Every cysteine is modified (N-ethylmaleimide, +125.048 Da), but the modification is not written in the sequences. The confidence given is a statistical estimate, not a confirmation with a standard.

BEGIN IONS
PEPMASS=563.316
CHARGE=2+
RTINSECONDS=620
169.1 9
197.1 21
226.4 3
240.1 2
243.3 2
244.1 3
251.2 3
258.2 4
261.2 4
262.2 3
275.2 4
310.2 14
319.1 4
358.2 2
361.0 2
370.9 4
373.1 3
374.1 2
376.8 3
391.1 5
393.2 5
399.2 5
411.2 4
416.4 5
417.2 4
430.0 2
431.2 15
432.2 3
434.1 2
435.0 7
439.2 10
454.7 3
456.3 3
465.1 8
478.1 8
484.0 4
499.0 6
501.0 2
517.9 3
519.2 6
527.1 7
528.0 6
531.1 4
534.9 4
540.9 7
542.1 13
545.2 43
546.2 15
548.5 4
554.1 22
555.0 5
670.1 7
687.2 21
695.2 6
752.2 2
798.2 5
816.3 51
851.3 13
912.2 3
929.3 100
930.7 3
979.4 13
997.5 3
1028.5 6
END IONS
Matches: {"PVIEQQGVQK": 0.99}
Elemental formula: C49H84N14O16; Calculated mass: 1124.6190 Da
Explained peaks:
929.3: y8
816.3: y7
554.1: parent-H2O++
197.1: b2
687.2: y6
431.2: y4
310.2: b3
979.4: b9
542.1: y5-NH3
851.3: b8
439.2: b4
169.1: a2
695.2: b6
1028.5: y9
798.2: y7-H2O
411.2: a4
275.2: y2
432.2: y4 iso1
752.2: b7

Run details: The protease used was trypsin. The measurements used Orbitrap Fusion Lumos as the mass spectrometer and CID for fragmentation. The fragment scans are low resolution (about ±0.5 m/z).